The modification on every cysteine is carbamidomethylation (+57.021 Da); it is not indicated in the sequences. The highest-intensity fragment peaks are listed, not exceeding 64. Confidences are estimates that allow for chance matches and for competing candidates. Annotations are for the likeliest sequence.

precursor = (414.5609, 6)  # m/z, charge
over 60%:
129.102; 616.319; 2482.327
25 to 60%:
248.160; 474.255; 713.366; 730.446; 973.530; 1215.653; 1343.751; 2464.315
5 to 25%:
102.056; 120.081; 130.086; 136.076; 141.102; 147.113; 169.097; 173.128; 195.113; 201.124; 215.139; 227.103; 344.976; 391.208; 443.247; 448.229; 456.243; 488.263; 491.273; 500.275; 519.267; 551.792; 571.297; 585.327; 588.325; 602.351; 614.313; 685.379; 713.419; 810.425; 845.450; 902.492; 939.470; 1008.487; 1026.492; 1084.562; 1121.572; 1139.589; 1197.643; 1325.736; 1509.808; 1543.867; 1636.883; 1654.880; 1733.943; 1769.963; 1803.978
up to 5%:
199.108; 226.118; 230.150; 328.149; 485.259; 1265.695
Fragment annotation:
ion	m/z
p	2482.327
y1-H2O	129.102
b5	616.319
b6	713.366
y4	474.255
y9	973.530
y2	248.160
y6	730.446
y12	1343.751
y11	1215.653
y14	1543.867
int AYRQ	519.267
y16	1769.963
y8	902.492
b8	939.470
b9	1026.492
immonium Y	136.076
int SL-CO	173.128
a2	141.102
a5	588.325
b9-H2O	1008.487
y10-H2O	1084.562
y5	602.351
int YRQ	448.229
b7	810.425
b13	1509.808
y1	147.113
int PP	195.113
immonium E	102.056
b4	488.263
y4-H2O	456.243
int PE	227.103
a6	685.379
y1-NH3	130.086
b10	1139.589
b2	169.097
int AYR	391.208
y5-NH3	585.327
y11-H2O	1197.643
y10^2	551.792
b10-H2O	1121.572
y12-H2O	1325.736
y6-NH3	713.419
int SL	201.124
int PE-CO	199.108
int PET	328.149
y2-H2O	230.150
int QP	226.118
Interpretation: PAYRQPPESLKLEAGDKKPETK
Confidence in the match: near certain, 99%
Modified residues: none
Molecular formula: C110H180N30O35
Calculated mass: 2481.3227 Da
Precursor mass error: -0.4 ppm
Matched intensity: 85%
Bond coverage: 17 of 21
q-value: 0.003
Protein: NADH dehydrogenase [ubiquinone] iron-sulfur protein 3, mitochondrial (Ndufs3, Q9DCT2)
Protein positions: 242-263
Taxon: Mus musculus
Observed mass: 2481.322 Da
Order taken from the database: P1-A2, Y3-R4, G15-D16, P19-E20

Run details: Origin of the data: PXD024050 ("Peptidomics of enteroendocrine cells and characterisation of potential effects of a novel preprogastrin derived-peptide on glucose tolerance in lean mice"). Organism of origin: Mus musculus. Enzyme: none (no digestion step). These spectra were measured on Q Exactive.